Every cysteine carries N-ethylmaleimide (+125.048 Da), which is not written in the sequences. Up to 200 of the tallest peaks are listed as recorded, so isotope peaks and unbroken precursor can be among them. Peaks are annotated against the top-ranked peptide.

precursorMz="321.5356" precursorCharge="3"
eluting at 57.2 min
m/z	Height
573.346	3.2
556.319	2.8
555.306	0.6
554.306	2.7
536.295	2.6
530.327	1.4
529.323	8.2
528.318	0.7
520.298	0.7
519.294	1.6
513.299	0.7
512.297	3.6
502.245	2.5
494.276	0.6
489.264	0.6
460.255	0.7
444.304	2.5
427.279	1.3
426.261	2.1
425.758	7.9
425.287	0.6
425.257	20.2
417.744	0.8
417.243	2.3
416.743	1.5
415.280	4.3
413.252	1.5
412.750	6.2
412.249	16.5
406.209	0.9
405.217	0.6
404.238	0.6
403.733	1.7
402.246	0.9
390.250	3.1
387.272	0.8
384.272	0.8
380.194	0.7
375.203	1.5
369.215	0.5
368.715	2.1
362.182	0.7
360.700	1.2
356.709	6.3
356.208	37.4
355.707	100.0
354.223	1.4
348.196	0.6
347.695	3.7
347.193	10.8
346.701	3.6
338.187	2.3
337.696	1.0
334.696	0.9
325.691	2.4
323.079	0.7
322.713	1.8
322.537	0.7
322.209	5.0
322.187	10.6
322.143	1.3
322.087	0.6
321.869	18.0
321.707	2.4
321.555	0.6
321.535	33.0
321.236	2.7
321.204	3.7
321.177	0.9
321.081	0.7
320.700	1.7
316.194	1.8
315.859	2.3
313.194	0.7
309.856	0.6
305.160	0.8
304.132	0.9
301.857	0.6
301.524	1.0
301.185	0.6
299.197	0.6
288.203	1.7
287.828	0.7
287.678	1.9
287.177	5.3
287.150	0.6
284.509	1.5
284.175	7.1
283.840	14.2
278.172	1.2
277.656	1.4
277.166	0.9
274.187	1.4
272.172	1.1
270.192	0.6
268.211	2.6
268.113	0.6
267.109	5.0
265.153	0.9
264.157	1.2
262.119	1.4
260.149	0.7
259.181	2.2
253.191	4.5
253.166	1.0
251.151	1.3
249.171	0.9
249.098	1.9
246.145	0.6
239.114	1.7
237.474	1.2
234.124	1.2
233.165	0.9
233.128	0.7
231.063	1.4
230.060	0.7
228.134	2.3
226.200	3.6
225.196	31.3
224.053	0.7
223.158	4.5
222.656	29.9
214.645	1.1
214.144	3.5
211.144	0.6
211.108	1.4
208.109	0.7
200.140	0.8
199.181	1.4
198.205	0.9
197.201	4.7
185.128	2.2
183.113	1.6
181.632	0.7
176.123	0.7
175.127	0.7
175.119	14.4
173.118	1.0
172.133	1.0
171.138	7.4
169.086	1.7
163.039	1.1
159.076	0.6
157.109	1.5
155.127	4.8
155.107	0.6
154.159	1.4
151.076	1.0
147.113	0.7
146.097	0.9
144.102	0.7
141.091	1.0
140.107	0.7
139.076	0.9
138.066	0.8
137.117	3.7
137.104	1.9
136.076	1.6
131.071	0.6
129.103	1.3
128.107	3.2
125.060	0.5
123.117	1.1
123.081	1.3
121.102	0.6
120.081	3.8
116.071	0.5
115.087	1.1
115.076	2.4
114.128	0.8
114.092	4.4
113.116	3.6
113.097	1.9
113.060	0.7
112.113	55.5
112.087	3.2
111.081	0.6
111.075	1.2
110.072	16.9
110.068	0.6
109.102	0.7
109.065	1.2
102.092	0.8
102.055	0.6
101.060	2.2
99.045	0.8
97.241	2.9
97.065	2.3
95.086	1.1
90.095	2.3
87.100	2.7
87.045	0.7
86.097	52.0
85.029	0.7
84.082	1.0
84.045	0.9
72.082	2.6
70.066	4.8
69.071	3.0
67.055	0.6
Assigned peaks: 175.119 (y1), 444.304 (y3), 222.656 (y3(2+)), 573.346 (y4), 287.177 (y4(2+)), 355.707 (y5(2+)), 237.474 (y5(3+)), 412.249 (y6(2+)), 140.107 (b1), 253.191 (b2), 390.250 (b3), 519.294 (b4), 260.149 (b4(2+)), 157.109 (y1-18), 427.279 (y3-17), 214.144 (y3-17(2+)), 556.319 (y4-17), 278.172 (y4-18(2+)), 346.701 (y5-18(2+)), 347.193 (y5-17(2+)), 403.733 (y6-17(2+)), 112.113 (a1), 225.196 (a2), 315.859 (prec-17(3+)), 321.535 (prec(3+)), 223.158 (LH-28 internal), 239.114 (HE-28 internal), 249.098 (HE-18 internal), 251.151 (LH internal), 267.109 (HE internal), 270.192 (LR internal), 362.182 (LHE-18 internal), 380.194 (LHE internal), 536.295 (HELR internal), 84.045 (imm E-18), 86.097 (imm L/I), 102.055 (imm E), 110.072 (imm H), 112.087 (imm R-17), 87.100 (imm L/I+i), 111.075 (imm H+i), 113.116 (a1+i), 176.123 (y1+i), 214.645 (y3-17(2+)+i), 226.200 (a2+i), 268.113 (HE internal+i), 287.678 (y4(2+)+i), 316.194 (prec-17(3+)+i), 321.869 (prec(3+)+i), 347.695 (y5-17(2+)+i), 348.196 (y5-17(2+)+2i), 356.208 (y5(2+)+i), 356.709 (y5(2+)+2i), 404.238 (y6-17(2+)+i), 412.750 (y6(2+)+i), 413.252 (y6(2+)+2i), 520.298 (b4+i)
Peptide candidates:
1) [Delta:H(2)C(2)]-ILHELRR (0.85)
Modifications: an acetaldehyde adduct on the N-terminus
Precursor mass error: +2.9 ppm
Intensity explained: 66%
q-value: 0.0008
Precursor neutral mass: 961.585 Da

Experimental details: Sample from Drosophila melanogaster. Experimental condition: strain: S2R+; material: cells; silac mix: Hakai knockdown (heavy) vs lacZ control knockdown (light), forward. Enzyme: trypsin. The instrument was Q Exactive Plus, and the fragmentation method was HCD.